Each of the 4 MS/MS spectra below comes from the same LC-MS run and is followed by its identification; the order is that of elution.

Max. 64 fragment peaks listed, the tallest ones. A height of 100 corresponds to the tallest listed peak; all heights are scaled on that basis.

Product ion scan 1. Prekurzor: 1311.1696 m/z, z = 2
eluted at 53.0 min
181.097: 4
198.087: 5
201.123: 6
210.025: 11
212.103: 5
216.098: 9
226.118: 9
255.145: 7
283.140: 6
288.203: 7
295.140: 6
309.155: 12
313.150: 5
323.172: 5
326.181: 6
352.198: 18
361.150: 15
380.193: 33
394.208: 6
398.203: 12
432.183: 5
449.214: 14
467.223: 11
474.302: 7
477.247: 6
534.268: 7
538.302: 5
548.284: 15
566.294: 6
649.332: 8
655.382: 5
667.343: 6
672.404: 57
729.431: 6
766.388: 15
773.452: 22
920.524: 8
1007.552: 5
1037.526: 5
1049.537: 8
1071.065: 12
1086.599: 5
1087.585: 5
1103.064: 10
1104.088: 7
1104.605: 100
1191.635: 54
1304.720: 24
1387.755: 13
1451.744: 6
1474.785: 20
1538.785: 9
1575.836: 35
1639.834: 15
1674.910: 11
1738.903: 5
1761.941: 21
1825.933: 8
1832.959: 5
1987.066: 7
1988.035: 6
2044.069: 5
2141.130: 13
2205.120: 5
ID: GASLSPGPGASVTSM[Oxidation]LSPSFTPTSVIR with an M+1 precursor 99%
Fragment assignments:
181.097: 4 <?>
198.087: 5 <b3-H2O+>
201.123: 6 <int(SL)>
210.025: 11 <?>
212.103: 5 <int(GPG)>
216.098: 9 <b3+>
226.118: 9 <int(PGA)>
255.145: 7 <?>
283.140: 6 <int(GPGA)>
288.203: 7 <y2+>
295.140: 6 <?>
309.155: 12 <int(PGPG)>
313.150: 5 <int(PGAS)>
323.172: 5 <?>
326.181: 6 <?>
352.198: 18 <?>
361.150: 15 <?>
380.193: 33 <int(PGPGA)>
394.208: 6 <?>
398.203: 12 <b5-H2O+>
432.183: 5 <?>
449.214: 14 <?>
467.223: 11 <int(PGPGAS)>
474.302: 7 <y4+>
477.247: 6 <?>
534.268: 7 <?>
538.302: 5 <?>
548.284: 15 <?>
566.294: 6 <?>
649.332: 8 <b8-H2O+>
655.382: 5 <y6-NH3+>
667.343: 6 <b8+>
672.404: 57 <y6+>
729.431: 6 <?>
766.388: 15 <?>
773.452: 22 <y7+>
920.524: 8 <y8+>
1007.552: 5 <y9+>
1037.526: 5 <?>
1049.537: 8 <?>
1071.065: 12 <y22-CH4SO++>
1086.599: 5 <y10-H2O+>
1087.585: 5 <y10-NH3+>
1103.064: 10 <y22++>
1104.088: 7 <?>
1104.605: 100 <y10+>
1191.635: 54 <y11+>
1304.720: 24 <y12+>
1387.755: 13 <y13-CH4SO+>
1451.744: 6 <y13+>
1474.785: 20 <y14-CH4SO+>
1538.785: 9 <y14+>
1575.836: 35 <y15-CH4SO+>
1639.834: 15 <y15+>
1674.910: 11 <y16-CH4SO+>
1738.903: 5 <y16+>
1761.941: 21 <y17-CH4SO+>
1825.933: 8 <y17+>
1832.959: 5 <?>
1987.066: 7 <?>
1988.035: 6 <?>
2044.069: 5 <y21-CH4SO+>
2141.130: 13 <y22-CH4SO+>
2205.120: 5 <y22+>

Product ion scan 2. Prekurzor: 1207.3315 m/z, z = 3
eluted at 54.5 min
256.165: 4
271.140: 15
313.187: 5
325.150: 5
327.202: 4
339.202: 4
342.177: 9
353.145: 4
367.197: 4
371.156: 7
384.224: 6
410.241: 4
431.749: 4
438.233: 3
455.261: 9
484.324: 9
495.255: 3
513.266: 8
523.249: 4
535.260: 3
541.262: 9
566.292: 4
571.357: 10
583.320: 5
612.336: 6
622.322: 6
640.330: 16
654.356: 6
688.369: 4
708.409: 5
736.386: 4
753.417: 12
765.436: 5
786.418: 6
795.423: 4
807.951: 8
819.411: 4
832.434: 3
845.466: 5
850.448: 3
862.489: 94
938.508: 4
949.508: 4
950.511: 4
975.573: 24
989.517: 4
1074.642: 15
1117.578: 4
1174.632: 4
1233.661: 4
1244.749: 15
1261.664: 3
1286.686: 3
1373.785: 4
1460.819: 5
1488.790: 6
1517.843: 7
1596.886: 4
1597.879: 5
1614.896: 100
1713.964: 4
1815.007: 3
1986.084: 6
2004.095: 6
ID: AQAALQAVNAVHSGGLTLTTVPGSEGLVIPGHSPVLR with an M+2 precursor 99%
Fragment assignments:
256.165: 4 <int(AAL)>
271.140: 15 <b3+>
313.187: 5 <int(ALQ)>
325.150: 5 <b4-NH3+>
327.202: 4 <?>
339.202: 4 <?>
342.177: 9 <b4+>
353.145: 4 <?>
367.197: 4 <?>
371.156: 7 <int(PGSE)>
384.224: 6 <int(QAAL)>
410.241: 4 <?>
431.749: 4 <y8++>
438.233: 3 <b5-NH3+>
455.261: 9 <b5+>
484.324: 9 <y4+>
495.255: 3 <?>
513.266: 8 <?>
523.249: 4 <?>
535.260: 3 <?>
541.262: 9 <int(PGSEGL)>
566.292: 4 <b6-NH3+>
571.357: 10 <y5+>
583.320: 5 <b6+>
612.336: 6 <?>
622.322: 6 <?>
640.330: 16 <?>
654.356: 6 <b7+>
688.369: 4 <?>
708.409: 5 <y6+>
736.386: 4 <?>
753.417: 12 <?>
765.436: 5 <y7+>
786.418: 6 <b17-H2O++>
795.423: 4 <b17++>
807.951: 8 <y16++>
819.411: 4 <?>
832.434: 3 <?>
845.466: 5 <y8-NH3+>
850.448: 3 <b9-NH3+>
862.489: 94 <y8+>
938.508: 4 <b10+>
949.508: 4 <?>
950.511: 4 <?>
975.573: 24 <y9+>
989.517: 4 <?>
1074.642: 15 <y10+>
1117.578: 4 <?>
1174.632: 4 <b12+>
1233.661: 4 <a13+>
1244.749: 15 <y12+>
1261.664: 3 <b13+>
1286.686: 3 <?>
1373.785: 4 <y13+>
1460.819: 5 <y14+>
1488.790: 6 <b16+>
1517.843: 7 <y15+>
1596.886: 4 <y16-H2O+>
1597.879: 5 <y16-NH3+>
1614.896: 100 <y16+>
1713.964: 4 <y17+>
1815.007: 3 <y18+>
1986.084: 6 <b21-H2O+>
2004.095: 6 <b21+>

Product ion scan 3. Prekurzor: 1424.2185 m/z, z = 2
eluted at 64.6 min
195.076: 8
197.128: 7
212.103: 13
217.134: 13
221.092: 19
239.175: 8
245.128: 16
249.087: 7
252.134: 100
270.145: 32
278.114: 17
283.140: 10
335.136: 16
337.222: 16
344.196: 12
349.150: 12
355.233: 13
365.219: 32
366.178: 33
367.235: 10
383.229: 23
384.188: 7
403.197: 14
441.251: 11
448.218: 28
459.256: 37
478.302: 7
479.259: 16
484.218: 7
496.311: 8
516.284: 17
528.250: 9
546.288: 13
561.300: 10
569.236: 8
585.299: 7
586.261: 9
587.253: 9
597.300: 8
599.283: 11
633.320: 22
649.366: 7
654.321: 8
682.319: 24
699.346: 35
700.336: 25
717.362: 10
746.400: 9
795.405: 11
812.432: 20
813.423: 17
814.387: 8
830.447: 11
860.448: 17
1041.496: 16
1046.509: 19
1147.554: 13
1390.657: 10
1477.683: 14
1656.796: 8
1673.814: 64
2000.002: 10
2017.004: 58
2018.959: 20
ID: IGYNPATIPFVPVSGWTGENISSPSQK with an M+1 precursor 99%
Fragment assignments:
195.076: 8 <?>
197.128: 7 <int(VP)>
212.103: 13 <int(NP)>
217.134: 13 <int(PF-CO)>
221.092: 19 <int(GY)>
239.175: 8 <?>
245.128: 16 <int(PF)>
249.087: 7 <?>
252.134: 100 <int(PAT-H2O)>
270.145: 32 <int(PAT)>
278.114: 17 <int(YN)>
283.140: 10 <int(NPA)>
335.136: 16 <int(GYN)>
337.222: 16 <?>
344.196: 12 <y3-H2O+>
349.150: 12 <?>
355.233: 13 <?>
365.219: 32 <?>
366.178: 33 <?>
367.235: 10 <?>
383.229: 23 <int(PATI)>
384.188: 7 <int(NPAT)>
403.197: 14 <?>
441.251: 11 <y4-H2O+>
448.218: 28 <b4+>
459.256: 37 <y4+>
478.302: 7 <?>
479.259: 16 <?>
484.218: 7 <?>
496.311: 8 <?>
516.284: 17 <?>
528.250: 9 <b5-NH3+>
546.288: 13 <y5+>
561.300: 10 <?>
569.236: 8 <?>
585.299: 7 <?>
586.261: 9 <?>
587.253: 9 <?>
597.300: 8 <?>
599.283: 11 <b6-NH3+>
633.320: 22 <y6+>
649.366: 7 <?>
654.321: 8 <?>
682.319: 24 <?>
699.346: 35 <b7-H2O+>
700.336: 25 <b7-NH3+>
717.362: 10 <b7+>
746.400: 9 <y7+>
795.405: 11 <?>
812.432: 20 <b8-H2O+>
813.423: 17 <b8-NH3+>
814.387: 8 <?>
830.447: 11 <b8+>
860.448: 17 <y8+>
1041.496: 16 <?>
1046.509: 19 <y10+>
1147.554: 13 <y11+>
1390.657: 10 <y13+>
1477.683: 14 <y14+>
1656.796: 8 <y16-NH3+>
1673.814: 64 <y16+>
2000.002: 10 <?>
2017.004: 58 <y19+>
2018.959: 20 <?>

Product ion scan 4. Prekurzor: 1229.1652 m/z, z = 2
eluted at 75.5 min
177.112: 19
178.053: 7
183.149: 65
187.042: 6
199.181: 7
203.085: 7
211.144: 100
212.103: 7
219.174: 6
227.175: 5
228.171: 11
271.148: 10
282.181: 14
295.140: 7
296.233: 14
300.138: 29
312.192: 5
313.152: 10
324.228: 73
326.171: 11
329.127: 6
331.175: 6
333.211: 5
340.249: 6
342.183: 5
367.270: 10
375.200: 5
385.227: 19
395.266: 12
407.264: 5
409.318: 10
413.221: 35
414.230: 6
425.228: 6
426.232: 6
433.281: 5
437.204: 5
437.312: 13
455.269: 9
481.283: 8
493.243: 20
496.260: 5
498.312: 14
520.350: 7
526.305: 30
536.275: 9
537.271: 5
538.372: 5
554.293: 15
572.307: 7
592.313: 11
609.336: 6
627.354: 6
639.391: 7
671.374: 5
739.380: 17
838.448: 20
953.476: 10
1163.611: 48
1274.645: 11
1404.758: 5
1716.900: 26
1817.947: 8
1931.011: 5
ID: MAPLIITPNTLQPIDVFVC[Carbamidomethyl]SVK with an M+1 precursor 99%
Fragment assignments:
177.112: 19 <?>
178.053: 7 <?>
183.149: 65 <?>
187.042: 6 <?>
199.181: 7 <?>
203.085: 7 <b2+>
211.144: 100 <?>
212.103: 7 <?>
219.174: 6 <?>
227.175: 5 <?>
228.171: 11 <y2-H2O+>
271.148: 10 <?>
282.181: 14 <int(APL)>
295.140: 7 <int(TPN-H2O)>
296.233: 14 <?>
300.138: 29 <b3+>
312.192: 5 <int(ITP)>
313.152: 10 <int(TPN)>
324.228: 73 <int(PLI)>
326.171: 11 <int(PID)>
329.127: 6 <?>
331.175: 6 <?>
333.211: 5 <y3+>
340.249: 6 <?>
342.183: 5 <?>
367.270: 10 <?>
375.200: 5 <?>
385.227: 19 <a4+>
395.266: 12 <int(APLI)>
407.264: 5 <?>
409.318: 10 <?>
413.221: 35 <b4+>
414.230: 6 <?>
425.228: 6 <?>
426.232: 6 <int(ITPN)>
433.281: 5 <?>
437.204: 5 <?>
437.312: 13 <int(PLII)>
455.269: 9 <?>
481.283: 8 <?>
493.243: 20 <y4+>
496.260: 5 <?>
498.312: 14 <a5+>
520.350: 7 <?>
526.305: 30 <b5+>
536.275: 9 <?>
537.271: 5 <?>
538.372: 5 <?>
554.293: 15 <int(PNTLQ)>
572.307: 7 <int(PIDVF)>
592.313: 11 <y5+>
609.336: 6 <?>
627.354: 6 <?>
639.391: 7 <b6+>
671.374: 5 <int(PIDVFV)>
739.380: 17 <y6+>
838.448: 20 <y7+>
953.476: 10 <y8+>
1163.611: 48 <y10+>
1274.645: 11 <y11-NH3+>
1404.758: 5 <y12+>
1716.900: 26 <y15+>
1817.947: 8 <y16+>
1931.011: 5 <?>

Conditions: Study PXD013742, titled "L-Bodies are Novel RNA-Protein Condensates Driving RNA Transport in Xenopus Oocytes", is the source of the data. In terms of species, the sample is from Xenopus laevis. The study isolates L-bodies, RNA-protein condensates involved in RNA localization in Xenopus oocytes, and characterizes their proteome. Cross-linked stage II oocyte lysate was separated by size-exclusion chromatography, and void-volume fraction pools were immunoprecipitated with antibodies against an hnRNP protein or Staufen, or with control IgG, for LC-MS/MS. Sample conditions: material: oocyte lysate, cross-linked, size-exclusion void-volume fractions; time: stage II oocyte. Cleaved with trypsin. Acquired on Q Exactive.